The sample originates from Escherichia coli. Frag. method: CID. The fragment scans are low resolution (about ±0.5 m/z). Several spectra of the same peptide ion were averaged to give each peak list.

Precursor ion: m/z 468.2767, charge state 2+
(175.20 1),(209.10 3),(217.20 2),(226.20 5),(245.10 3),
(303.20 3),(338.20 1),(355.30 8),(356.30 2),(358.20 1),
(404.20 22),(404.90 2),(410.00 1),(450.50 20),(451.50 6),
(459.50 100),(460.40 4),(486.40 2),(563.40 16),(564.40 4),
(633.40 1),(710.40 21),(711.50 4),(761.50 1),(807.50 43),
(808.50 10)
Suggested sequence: KPFIFGAR (99%)
PTMs: none
Molecular formula: C46H70N12O9
Matched intensity: 94%
Backbone bonds with an ion: 6 of 7
From protein: Small ribosomal subunit protein uS2 (rpsB, P0A7V0)
Residues: 28-35
Protein's organism: Escherichia coli
Marked peaks:
175.20	y1
209.10	b2-NH3
226.20	b2
303.20	y3
355.30	b3-H2O
404.20	y7++
450.50	y4
451.50	y4 13C
459.50	precursor-H2O++
486.40	b4
563.40	y5
564.40	y5 13C
633.40	b5
710.40	y6
711.50	y6 13C
761.50	b7
807.50	y7
808.50	y7 13C